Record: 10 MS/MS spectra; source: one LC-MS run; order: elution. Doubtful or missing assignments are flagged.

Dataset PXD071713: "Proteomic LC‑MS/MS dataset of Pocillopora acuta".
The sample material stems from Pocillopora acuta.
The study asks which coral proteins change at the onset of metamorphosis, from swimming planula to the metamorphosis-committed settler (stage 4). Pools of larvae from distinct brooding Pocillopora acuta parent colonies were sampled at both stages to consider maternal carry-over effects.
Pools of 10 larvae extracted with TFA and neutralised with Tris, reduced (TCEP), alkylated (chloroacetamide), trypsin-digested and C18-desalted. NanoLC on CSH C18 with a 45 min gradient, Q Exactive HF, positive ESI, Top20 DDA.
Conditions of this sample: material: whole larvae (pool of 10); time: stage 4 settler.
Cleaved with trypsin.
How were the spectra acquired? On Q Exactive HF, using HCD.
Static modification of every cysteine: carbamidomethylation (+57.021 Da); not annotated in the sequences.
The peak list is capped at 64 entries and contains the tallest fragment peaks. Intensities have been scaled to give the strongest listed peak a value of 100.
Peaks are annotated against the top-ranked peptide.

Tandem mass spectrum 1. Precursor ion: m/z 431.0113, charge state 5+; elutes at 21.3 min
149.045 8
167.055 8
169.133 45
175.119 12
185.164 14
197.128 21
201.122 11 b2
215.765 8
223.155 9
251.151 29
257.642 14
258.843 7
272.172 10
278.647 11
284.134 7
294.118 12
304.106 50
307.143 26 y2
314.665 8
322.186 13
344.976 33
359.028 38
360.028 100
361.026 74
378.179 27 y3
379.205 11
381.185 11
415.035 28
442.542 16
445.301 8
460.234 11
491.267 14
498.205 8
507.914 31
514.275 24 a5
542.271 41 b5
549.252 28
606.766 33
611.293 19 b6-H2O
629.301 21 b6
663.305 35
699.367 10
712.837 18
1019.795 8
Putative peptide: VTHGFSGADLTEICQRACK with an M+1 precursor (55%) or something unlisted (45%)

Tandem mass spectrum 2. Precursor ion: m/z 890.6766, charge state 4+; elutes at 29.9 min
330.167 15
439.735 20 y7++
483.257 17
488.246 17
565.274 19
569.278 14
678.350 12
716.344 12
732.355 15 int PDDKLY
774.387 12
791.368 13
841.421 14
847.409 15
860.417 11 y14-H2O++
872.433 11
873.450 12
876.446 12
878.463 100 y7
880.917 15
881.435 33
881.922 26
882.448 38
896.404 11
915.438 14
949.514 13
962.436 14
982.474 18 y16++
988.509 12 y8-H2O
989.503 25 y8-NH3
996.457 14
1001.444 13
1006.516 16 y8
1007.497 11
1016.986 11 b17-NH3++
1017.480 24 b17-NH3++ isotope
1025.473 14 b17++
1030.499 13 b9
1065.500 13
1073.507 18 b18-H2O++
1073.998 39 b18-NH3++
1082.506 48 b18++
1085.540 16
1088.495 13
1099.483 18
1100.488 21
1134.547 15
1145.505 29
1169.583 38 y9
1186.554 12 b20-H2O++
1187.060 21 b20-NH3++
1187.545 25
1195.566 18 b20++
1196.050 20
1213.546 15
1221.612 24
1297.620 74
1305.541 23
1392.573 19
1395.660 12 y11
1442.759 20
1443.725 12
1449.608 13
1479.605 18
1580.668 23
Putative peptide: QIDNPNYKGEWIHPEIDNPEYQPDDKLYK with an M+1 precursor (85%) or something unlisted (15%)
Elemental formula: C161H232N40O52 | Calculated mass: 3557.6739 Da | Matched intensity: 37% | Backbone bonds with an ion: 7 of 28 | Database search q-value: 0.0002

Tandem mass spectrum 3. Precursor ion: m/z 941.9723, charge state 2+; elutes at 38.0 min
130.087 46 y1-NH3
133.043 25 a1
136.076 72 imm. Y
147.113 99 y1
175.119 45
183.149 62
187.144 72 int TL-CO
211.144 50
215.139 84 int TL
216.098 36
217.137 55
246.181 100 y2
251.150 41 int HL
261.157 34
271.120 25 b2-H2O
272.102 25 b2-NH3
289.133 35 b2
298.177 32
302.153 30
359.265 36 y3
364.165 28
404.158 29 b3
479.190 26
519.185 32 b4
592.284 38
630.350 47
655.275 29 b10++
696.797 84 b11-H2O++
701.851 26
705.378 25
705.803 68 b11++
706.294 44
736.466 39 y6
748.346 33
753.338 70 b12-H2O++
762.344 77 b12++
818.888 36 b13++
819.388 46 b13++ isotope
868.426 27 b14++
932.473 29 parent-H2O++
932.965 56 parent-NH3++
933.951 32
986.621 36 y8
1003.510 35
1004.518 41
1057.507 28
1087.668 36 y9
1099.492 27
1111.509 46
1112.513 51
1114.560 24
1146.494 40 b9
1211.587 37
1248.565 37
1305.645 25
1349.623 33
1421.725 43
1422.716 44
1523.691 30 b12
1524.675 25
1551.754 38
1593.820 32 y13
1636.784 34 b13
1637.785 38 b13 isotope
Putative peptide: CKDDEFTHLYTLIVK with an M+1 precursor (99%)
Elemental formula: C85H132N20O26S | Calculated mass: 1880.9342 Da | Matched intensity: 57% | Backbone bonds with an ion: 11 of 14 | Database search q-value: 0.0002

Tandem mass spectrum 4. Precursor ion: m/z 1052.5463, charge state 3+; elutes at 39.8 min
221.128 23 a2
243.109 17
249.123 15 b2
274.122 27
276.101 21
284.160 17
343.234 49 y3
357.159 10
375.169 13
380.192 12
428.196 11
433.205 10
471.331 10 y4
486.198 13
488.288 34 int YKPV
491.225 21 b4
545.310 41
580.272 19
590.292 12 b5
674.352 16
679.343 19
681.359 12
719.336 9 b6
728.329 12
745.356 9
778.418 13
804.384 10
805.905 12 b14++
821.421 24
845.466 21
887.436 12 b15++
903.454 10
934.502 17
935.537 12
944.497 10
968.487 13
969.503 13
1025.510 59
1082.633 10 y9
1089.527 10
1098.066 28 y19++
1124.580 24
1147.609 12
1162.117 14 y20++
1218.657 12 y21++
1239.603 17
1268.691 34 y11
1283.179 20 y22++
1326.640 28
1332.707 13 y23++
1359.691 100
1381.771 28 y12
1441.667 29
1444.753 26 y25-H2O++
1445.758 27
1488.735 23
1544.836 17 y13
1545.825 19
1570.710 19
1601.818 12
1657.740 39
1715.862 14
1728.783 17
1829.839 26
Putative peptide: TFNQVEIKPEMVGHYLGEFSITYKPVK with an M+1 precursor (90%)
Elemental formula: C147H224N34O41S | Calculated mass: 3153.6209 Da | Matched intensity: 31% | Backbone bonds with an ion: 12 of 26 | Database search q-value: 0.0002

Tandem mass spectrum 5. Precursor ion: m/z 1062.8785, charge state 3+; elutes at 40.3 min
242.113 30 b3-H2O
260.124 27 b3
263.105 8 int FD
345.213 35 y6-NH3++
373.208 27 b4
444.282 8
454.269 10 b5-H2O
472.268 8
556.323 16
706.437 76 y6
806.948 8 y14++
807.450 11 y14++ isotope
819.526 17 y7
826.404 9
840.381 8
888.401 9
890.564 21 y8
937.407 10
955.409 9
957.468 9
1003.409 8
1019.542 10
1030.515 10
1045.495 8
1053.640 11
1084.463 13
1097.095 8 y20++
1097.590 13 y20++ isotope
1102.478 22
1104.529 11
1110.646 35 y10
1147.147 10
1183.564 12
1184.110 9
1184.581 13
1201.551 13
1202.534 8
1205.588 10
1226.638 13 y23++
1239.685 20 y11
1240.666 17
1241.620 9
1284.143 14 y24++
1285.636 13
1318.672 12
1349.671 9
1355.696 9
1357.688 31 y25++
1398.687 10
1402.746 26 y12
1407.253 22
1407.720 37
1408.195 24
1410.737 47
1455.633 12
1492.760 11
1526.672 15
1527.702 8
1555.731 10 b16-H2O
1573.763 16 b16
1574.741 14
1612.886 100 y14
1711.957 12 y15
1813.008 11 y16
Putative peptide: TTGIVFDSGDGVSHTVPIYEGYALPHAILR with an M+1 precursor (40%) or something unlisted (60%)

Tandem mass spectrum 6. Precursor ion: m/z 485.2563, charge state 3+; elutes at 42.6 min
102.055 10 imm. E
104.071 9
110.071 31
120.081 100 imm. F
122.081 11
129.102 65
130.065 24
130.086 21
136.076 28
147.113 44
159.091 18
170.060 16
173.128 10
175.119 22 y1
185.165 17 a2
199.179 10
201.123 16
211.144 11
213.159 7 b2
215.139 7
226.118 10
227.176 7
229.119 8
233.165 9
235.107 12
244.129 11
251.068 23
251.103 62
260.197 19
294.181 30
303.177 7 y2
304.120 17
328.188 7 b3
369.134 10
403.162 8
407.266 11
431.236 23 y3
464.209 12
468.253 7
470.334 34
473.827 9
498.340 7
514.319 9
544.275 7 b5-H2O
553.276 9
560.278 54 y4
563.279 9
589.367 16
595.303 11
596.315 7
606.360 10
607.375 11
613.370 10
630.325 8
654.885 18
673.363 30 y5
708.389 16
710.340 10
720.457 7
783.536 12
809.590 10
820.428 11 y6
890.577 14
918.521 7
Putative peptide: LVDFSAFLEQQR with an M+1 precursor (99%)
Elemental formula: C66H101N17O20 | Calculated mass: 1451.7409 Da | Matched intensity: 26% | Backbone bonds with an ion: 8 of 11 | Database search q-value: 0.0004

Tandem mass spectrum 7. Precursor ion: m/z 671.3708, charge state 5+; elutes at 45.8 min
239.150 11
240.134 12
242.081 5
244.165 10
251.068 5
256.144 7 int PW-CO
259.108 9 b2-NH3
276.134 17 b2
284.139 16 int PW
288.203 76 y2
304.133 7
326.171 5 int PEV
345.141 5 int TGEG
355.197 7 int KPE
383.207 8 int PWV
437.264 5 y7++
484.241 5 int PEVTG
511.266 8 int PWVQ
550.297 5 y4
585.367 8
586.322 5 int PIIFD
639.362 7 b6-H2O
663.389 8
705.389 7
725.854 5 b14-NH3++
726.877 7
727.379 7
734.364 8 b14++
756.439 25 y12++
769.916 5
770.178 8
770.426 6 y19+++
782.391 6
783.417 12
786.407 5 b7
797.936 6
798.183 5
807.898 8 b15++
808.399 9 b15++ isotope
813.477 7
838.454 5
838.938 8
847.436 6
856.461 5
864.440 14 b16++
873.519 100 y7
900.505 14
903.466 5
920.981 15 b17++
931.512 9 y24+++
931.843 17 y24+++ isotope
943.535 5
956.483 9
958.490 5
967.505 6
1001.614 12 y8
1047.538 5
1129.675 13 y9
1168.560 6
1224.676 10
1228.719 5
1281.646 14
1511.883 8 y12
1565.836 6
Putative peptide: FQGVKPEVTGEGTHFLIPWVQKPIIFDIR with an M+1 precursor (99%)
Elemental formula: C160H243N39O40 | Calculated mass: 3350.8180 Da | Matched intensity: 63% | Backbone bonds with an ion: 13 of 28 | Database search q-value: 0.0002

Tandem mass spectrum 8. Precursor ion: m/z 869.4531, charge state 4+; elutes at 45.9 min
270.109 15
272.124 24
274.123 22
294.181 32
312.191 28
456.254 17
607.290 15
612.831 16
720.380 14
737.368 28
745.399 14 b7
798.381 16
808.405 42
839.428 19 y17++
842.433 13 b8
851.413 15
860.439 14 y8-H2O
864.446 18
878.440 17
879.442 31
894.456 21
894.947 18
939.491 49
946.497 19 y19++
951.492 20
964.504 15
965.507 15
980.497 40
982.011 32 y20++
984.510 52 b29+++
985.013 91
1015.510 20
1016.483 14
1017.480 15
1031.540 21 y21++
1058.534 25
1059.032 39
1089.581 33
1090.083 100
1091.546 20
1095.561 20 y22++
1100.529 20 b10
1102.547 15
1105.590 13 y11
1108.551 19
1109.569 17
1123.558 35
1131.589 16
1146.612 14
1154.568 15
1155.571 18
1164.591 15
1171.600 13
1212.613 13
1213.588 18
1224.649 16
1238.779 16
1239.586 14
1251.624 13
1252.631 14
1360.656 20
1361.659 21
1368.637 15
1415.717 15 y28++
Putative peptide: MSKPVTTPEEIAQVATISANGDKGIGELISSAMK with an M+1 precursor (85%) or something unlisted (15%)
Elemental formula: C148H253N39O52S2 | Calculated mass: 3472.7793 Da | Matched intensity: 17% | Backbone bonds with an ion: 11 of 33 | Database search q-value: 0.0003

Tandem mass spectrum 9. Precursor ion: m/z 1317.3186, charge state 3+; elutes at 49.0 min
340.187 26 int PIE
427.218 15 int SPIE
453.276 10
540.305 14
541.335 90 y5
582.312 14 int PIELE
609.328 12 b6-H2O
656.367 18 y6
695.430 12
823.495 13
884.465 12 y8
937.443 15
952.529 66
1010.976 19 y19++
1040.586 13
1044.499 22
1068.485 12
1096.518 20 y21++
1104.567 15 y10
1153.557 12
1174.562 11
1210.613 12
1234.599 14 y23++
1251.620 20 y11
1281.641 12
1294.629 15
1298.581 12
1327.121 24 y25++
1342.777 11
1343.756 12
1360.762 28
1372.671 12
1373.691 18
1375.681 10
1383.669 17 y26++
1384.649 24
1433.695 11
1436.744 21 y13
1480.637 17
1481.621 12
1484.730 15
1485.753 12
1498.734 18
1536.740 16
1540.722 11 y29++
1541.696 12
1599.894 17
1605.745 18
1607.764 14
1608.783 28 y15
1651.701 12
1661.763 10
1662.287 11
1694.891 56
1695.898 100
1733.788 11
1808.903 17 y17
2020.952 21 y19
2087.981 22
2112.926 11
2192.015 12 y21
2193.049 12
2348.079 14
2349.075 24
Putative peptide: SISPIELENTVLGQYIGNPDAEGDGKFGYLDDPTVPK with an M+1 precursor (50%) or SISPIELEN[Deamidated]TVLGQYIGNPDAEGDGKFGYLDDPTVPK (30%) or something unlisted (20%)

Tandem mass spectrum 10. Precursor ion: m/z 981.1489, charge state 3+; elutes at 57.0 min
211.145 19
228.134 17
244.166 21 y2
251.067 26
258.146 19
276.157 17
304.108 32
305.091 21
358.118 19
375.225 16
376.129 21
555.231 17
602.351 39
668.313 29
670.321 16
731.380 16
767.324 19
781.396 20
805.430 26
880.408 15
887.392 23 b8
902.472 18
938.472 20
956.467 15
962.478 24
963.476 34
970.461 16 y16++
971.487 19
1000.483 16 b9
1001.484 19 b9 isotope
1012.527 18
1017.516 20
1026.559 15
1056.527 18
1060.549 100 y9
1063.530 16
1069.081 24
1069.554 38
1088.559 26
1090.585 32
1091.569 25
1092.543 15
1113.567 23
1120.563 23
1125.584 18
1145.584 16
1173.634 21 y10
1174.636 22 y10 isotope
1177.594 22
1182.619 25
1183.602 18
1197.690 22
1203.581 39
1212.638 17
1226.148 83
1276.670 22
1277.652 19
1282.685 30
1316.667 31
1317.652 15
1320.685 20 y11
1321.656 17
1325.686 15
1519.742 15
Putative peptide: ACEAELNVLPFCSQFIPMNVIDFPK with an M+2 precursor (65%) or something unlisted (35%)